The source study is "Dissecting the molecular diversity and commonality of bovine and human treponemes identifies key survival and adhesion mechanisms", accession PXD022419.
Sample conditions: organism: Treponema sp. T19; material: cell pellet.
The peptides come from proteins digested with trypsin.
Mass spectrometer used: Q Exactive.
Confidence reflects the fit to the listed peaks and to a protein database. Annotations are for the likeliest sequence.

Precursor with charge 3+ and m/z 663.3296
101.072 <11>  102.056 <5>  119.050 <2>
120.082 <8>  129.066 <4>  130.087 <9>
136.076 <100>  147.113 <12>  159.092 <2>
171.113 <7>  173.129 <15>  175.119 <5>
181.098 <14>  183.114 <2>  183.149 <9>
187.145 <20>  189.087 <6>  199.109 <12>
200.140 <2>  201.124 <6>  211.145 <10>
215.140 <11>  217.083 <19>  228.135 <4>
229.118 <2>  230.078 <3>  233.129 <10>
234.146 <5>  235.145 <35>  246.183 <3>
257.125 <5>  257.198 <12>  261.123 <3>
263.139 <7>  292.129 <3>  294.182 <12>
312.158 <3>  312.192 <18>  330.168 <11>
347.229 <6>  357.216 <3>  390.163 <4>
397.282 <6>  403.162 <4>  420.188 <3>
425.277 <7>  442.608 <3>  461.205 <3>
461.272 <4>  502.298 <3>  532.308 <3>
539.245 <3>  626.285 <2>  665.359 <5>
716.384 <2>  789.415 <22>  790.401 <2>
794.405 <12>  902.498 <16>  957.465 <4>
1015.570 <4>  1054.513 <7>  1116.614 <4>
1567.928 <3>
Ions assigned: [(147.113, "y1 +K"), (246.183, "y2 +V"), (502.298, "y4 +QQ"), (665.359, "y5 +Y"), (794.405, "y6 +E"), (957.465, "y7 +Y"), (1054.513, "y8 +P"), (263.139, "b2 +YV"), (130.087, "y1-NH3"), (357.216, "y3-NH3"), (461.205, "b4-H2O"), (235.145, "a2"), (330.168, "SEL internal"), (390.163, "PYE internal"), (420.188, "YQQ internal"), (101.072, "imm Q"), (102.056, "imm E"), (136.076, "imm Y")]
Match: YVSELIDNPYEYQQVK, 99%
Mods: none
Elemental formula: C91H134N20O30
Error: +4.8 ppm
Matched intensity: 42%
Neutral mass: 1986.967 Da